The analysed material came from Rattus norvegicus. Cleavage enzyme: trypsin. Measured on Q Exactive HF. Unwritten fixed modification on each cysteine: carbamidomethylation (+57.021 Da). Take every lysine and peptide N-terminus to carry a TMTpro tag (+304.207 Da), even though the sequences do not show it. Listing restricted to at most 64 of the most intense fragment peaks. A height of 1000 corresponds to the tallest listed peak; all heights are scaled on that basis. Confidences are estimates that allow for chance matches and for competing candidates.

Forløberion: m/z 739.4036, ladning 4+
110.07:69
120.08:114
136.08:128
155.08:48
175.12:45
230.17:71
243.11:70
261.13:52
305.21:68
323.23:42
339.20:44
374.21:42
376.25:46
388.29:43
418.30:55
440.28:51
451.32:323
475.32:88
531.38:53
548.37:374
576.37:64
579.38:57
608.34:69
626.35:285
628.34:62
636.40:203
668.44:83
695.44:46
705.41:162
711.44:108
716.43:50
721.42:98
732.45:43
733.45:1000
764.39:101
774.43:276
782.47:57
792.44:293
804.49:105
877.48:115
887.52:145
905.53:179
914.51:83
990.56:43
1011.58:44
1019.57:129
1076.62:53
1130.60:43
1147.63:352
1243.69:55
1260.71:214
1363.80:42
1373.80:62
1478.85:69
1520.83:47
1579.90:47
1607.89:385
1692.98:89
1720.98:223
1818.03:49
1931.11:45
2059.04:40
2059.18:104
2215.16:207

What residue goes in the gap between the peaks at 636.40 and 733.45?
For a gap of 97.05, the match is proline (P), with residue mass 97.05.

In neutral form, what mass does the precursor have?
2953.585 Da, which is the difference m/z − 1.00728 multiplied by 4.

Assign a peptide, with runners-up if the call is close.
1. AVTESINQLIM[Oxidation]LCTQQAPGQK (99%)

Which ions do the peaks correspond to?
155.08	PG internal
243.11	NQ internal
261.13	IM[Oxidation] internal
305.21	cleaved tag
374.21	LIM[Oxidation] internal
376.25	b1
451.32	y1
475.32	b2
548.37	a3
576.37	b3
579.38	y2
636.40	y3
705.41	b4
716.43	y4-NH3
733.45	y4
774.43	b5-H2O
792.44	b5
804.49	y5
887.52	b6-H2O
905.53	b6
1019.57	b7
1130.60	b8-NH3
1147.63	b8
1243.69	b9-NH3
1260.71	b9
1373.80	b10
1520.83	b11